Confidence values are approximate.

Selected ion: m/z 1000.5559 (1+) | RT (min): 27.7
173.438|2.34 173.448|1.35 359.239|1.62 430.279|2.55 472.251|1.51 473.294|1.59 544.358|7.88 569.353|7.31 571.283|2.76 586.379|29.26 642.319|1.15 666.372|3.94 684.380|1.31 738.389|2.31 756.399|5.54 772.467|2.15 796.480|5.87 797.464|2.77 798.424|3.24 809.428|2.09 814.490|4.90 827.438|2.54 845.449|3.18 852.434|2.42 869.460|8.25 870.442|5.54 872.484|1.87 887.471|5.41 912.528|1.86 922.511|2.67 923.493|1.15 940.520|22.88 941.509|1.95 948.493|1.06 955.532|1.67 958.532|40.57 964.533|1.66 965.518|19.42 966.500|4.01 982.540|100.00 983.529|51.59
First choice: GEIDRARAI
Estimated confidence: 0.98
Runners-up: nothing close
PTMs: none
Precursor mass error: +2.5 ppm
Share of listed intensity explained: 60%
Bond coverage: 6 of 8
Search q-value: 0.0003
Order not shown by the fragments: G1-E2, I3-D4
Explained peaks:
173.438|2.34[?] 173.448|1.35[?] 359.239|1.62[y3] 430.279|2.55[y4] 472.251|1.51[?] 473.294|1.59[?] 544.358|7.88[?] 569.353|7.31[y5-NH3] 571.283|2.76[b5] 586.379|29.26[y5] 642.319|1.15[b6] 666.372|3.94[?] 684.380|1.31[y6-NH3] 738.389|2.31[?] 756.399|5.54[?] 772.467|2.15[?] 796.480|5.87[y7-H2O] 797.464|2.77[y7-NH3] 798.424|3.24[b7] 809.428|2.09[?] 814.490|4.90[y7] 827.438|2.54[?] 845.449|3.18[?] 852.434|2.42[b8-NH3] 869.460|8.25[b8] 870.442|5.54[?] 872.484|1.87[?] 887.471|5.41[?] 912.528|1.86[?] 922.511|2.67[?] 923.493|1.15[?] 940.520|22.88[?] 941.509|1.95[?] 948.493|1.06[?] 955.532|1.67[?] 958.532|40.57[?] 964.533|1.66[?] 965.518|19.42[?] 966.500|4.01[?] 982.540|100.00[precursor-H2O] 983.529|51.59[precursor-NH3]

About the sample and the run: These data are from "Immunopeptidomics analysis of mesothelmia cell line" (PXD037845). Material from Homo sapiens was analysed. There was no protease digestion in this experiment. Recorded on Orbitrap Fusion.